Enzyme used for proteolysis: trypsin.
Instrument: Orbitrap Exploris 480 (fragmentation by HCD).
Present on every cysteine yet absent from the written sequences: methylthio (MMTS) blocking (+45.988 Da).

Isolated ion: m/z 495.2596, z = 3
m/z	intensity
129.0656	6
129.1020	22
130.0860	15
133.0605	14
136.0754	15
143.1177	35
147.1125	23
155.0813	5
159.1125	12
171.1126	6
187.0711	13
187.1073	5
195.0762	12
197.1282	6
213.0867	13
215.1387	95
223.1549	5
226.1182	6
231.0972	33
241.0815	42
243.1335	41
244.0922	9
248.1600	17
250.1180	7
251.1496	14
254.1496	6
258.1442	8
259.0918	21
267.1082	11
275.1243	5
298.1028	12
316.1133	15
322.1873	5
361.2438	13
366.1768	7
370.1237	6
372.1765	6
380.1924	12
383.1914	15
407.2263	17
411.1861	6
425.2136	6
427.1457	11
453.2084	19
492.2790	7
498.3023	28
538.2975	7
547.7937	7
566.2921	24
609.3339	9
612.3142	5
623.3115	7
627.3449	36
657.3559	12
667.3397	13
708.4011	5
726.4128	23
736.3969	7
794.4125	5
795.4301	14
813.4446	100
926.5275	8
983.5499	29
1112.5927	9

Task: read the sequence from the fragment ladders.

The precursor, m/z 495.2596 with charge state 3+, has neutral mass 1482.757 Da.

y series | from C-terminus | start H2O + H+ (19.018):
y1 147.1125: +128.0947 = K
y2 248.1600: +101.0475 = T
y3 361.2438: +113.0838 = L/I
y4 498.3023: +137.0585 = H
y5 627.3449: +129.0426 = E
y6 726.4128: +99.0679 = V
y7 813.4446: +87.0318 = S
y8 926.5275: +113.0829 = L/I
y9 983.5499: +57.0224 = G
y10 1112.5927: +129.0428 = E
Gap from the last y ion to MH+: 371.17 = residues not identified by this step

The b ladder begins at 1.007 (a proton) and is read from the N-terminus:
b2 243.1335: +242.1262 = possibly E + L/I, or K + N (order not shown)
b3 372.1765: +129.0430 = E

These steps get as far as [242.1262]EEGLSVEHLTK, leaving the gaps open. Each L may be isoleucine.

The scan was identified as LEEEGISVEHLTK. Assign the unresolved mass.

- LE: calculated 242.127, observed 242.1262
Whole peptide: calculated 1482.757 Da, measured 1482.757.

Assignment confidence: 0.99
Fragment ions: y1-H2O (129.1020) | y1-NH3 (130.0860) | int(GI-CO) (143.1177) | y1 (147.1125) | int(SV-CO) (159.1125) | int(GI) (171.1126) | int(EG) (187.0711) | int(SV) (187.1073) | a2 (215.1387) | int(HL-CO) (223.1549) | int(EE-CO) (231.0972) | int(EE-H2O) (241.0815) | b2 (243.1335) | y2 (248.1600) | int(HL) (251.1496) | int(GIS) (258.1442) | int(EE) (259.0918) | int(EH) (267.1082) | int(EEG-H2O) (298.1028) | int(EEG) (316.1133) | y3 (361.2438) | int(VEH) (366.1768) | b3 (372.1765) | int(EHL) (380.1924) | y7(2+) (407.2263) | int(SVEH) (453.2084) | y9(2+) (492.2790) | y4 (498.3023) | y10-H2O(2+) (547.7937) | y5-H2O (609.3339) | y11-H2O(2+) (612.3142) | y5 (627.3449) | y6-H2O (708.4011) | y6 (726.4128) | y7-H2O (795.4301) | y7 (813.4446) | y8 (926.5275) | y9 (983.5499) | y10 (1112.5927)